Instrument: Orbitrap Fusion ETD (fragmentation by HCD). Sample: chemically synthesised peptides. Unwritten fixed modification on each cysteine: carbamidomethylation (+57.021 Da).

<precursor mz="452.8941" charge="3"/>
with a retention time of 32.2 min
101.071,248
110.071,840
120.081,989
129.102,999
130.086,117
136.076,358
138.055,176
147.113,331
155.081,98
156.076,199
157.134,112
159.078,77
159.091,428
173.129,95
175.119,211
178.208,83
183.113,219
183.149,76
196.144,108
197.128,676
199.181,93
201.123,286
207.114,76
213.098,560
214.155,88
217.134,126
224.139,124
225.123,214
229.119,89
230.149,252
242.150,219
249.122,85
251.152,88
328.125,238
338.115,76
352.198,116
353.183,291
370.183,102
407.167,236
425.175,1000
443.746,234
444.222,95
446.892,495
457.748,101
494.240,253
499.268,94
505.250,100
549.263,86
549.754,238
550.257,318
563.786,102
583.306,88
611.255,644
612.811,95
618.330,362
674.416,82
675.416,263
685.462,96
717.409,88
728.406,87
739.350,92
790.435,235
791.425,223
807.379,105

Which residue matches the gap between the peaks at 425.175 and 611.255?
The peaks are 186.080 apart, matching tryptophan (W) with residue mass 186.079.

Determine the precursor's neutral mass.
1355.660 Da, where the mass equals 3 times (m/z − 1.00728).

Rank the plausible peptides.
* QLQFTKWPDHG | 99%

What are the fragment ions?
101.071: a1; 110.071: imm(H); 120.081: imm(F); 159.091: imm(W); 213.098: y2; 214.155: a2; 224.139: b2-H2O; 225.123: b2-NH3; 230.149: int. TK; 242.150: b2; 249.122: int. FT; 328.125: y3; 352.198: b3-H2O; 353.183: b3-NH3; 370.183: y6²⁺; 407.167: y4-H2O; 425.175: y4; 446.892: precursor-H2O³⁺; 457.748: b7-H2O²⁺; 494.240: y8²⁺; 499.268: b4-H2O; 549.263: y9-H2O²⁺; 549.754: y9-NH3²⁺; 550.257: y9-NH3²⁺ iso1; 563.786: b9-H2O²⁺; 611.255: y5; 618.330: b5; 728.406: b6-H2O; 739.350: y6